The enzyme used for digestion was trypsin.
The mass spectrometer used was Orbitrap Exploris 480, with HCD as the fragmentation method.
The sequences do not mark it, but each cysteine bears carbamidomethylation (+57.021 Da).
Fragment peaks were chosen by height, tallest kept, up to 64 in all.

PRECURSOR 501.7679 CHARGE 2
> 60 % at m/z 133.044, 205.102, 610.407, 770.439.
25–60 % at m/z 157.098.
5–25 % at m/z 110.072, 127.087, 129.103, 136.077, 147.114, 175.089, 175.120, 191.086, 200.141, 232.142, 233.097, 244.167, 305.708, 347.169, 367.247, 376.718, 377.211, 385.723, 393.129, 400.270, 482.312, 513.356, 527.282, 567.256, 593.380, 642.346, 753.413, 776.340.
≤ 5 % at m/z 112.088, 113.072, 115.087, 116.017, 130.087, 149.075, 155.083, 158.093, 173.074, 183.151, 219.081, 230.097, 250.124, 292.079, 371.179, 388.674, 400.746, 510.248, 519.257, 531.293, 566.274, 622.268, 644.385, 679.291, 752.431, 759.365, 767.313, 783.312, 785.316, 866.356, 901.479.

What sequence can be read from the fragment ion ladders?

The neutral mass is 1001.521 Da for the 2+ precursor at m/z 501.7679.

We read the y series from the C-terminus, starting from water plus a proton (19.018):
y1 147.114: +128.096 = K
y2 244.167: +97.053 = P
y3 400.270: +156.103 = R
y4 513.356: +113.086 = L/I
y5 610.407: +97.051 = P
y6 770.439: +160.032 = C(+57.02)
y7 901.479: +131.040 = M
Beyond the last y ion, up to the whole peptide (MH+): 101.05 = T

b ladder, read from the N-terminal end, beginning with a proton (1.007):
b2 233.097: +232.090 = a gap, perhaps M + T
b3 393.129: +160.032 = C(+57.02)
b 759.365: +366.236 = a gap, not read here
From: last b ion; to: whole peptide (MH+ - H2O); difference: 225.15 = a gap, perhaps K + P

TMCPIRPK matches; calculated mass 1001.515 Da. Caveat: nothing in these steps tells L from I.

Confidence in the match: almost certain
Annotated peaks: 112.088 = imm. R-NH3, 129.103 = y1-H2O, 130.087 = y1-NH3, 133.044 = imm. C(cam), 147.114 = y1, 205.102 = a2, 233.097 = b2, 244.167 = y2, 292.079 = internal MC, 305.708 = y5++, 367.247 = internal PIR, 371.179 = b6-H2O++, 377.211 = y6-NH3++, 385.723 = y6++, 393.129 = b3, 400.270 = y3, 513.356 = y4, 527.282 = internal CPIR, 593.380 = y5-NH3, 610.407 = y5, 753.413 = y6-NH3, 759.365 = b6, 770.439 = y6, 901.479 = y7